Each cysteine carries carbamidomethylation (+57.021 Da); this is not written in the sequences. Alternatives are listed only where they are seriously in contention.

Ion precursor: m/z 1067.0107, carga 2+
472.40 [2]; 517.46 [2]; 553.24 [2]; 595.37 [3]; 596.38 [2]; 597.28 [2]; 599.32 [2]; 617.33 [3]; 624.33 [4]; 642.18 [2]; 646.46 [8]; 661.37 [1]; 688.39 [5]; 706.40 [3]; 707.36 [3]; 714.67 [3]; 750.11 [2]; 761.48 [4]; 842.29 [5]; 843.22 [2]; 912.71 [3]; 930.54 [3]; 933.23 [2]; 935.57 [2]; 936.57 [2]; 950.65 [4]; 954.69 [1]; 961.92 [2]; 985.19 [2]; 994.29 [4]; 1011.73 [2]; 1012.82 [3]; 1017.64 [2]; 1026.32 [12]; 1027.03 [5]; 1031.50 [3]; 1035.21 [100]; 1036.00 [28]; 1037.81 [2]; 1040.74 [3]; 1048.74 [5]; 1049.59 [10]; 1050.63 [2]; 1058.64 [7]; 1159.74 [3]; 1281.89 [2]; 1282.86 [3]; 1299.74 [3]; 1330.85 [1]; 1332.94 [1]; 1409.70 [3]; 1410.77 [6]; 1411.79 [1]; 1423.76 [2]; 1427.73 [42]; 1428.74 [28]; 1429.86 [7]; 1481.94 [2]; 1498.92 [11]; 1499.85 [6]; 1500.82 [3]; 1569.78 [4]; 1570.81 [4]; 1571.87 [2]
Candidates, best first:
* SM(ox)SELAAPGNTPSLDEVRDK: 99%
Modifications: oxidation on M2
Elemental formula: C87H145N25O35S
Calculated mass: 2132.0056 Da
Mass error: +0.6 ppm
Cleavages seen: 6 of 19
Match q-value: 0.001
Source protein: PspA protein (pspA, P9WHP5)
Taxon: Mycobacterium tuberculosis
Precursor neutral mass: 2132.007 Da
Order not shown by the fragments: S1-L5, P8-N10, T11-L14, E16-K20
Ion assignments: y5 (646.46), y6 (761.48), y10 (1159.74), y13 (1427.73), y13^2 (714.67), y14 (1498.92), y14^2 (750.11), y15 (1569.78), b7 (706.40), y9-H2O (1040.74), y13-H2O (1409.70), y13-NH3 (1410.77), b6-H2O (617.33), b7-H2O (688.39), y13-NH3+i (1411.79), y13+i (1428.74), y14+i (1499.85), y15+i (1570.81)

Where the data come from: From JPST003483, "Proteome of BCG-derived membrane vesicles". The sample analysed here came from Mycobacterium tuberculosis variant bovis BCG. Sample conditions: strain: BCG; material: membrane vesicles; extract: SDS-PAGE in-gel tryptic digest. The digesting enzyme was trypsin. The peptides were measured on LTQ Orbitrap Velos Pro. Fragment m/z values are accurate only to about 0.5.